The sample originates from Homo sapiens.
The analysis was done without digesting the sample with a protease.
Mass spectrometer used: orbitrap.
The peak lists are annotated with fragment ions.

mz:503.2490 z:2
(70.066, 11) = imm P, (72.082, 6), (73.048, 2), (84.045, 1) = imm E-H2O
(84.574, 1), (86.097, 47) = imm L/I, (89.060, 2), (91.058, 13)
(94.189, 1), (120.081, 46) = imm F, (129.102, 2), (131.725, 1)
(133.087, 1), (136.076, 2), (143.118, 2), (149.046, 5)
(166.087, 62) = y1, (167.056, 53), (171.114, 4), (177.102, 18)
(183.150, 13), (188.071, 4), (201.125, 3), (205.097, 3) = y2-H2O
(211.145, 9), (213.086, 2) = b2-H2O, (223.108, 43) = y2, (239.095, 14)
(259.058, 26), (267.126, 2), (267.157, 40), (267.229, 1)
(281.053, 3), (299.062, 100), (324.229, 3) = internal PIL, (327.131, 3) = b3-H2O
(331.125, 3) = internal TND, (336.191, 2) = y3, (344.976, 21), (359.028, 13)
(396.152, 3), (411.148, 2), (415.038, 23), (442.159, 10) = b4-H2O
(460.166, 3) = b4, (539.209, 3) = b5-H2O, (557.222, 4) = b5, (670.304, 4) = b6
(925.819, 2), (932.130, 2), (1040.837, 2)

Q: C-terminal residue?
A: Phenylalanine, i.e. F.

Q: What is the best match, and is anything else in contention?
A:
* ETNDPILGF [0.99]

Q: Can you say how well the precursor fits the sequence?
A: Since the calculated m/z is 503.2480, the error works out to +2.0 ppm.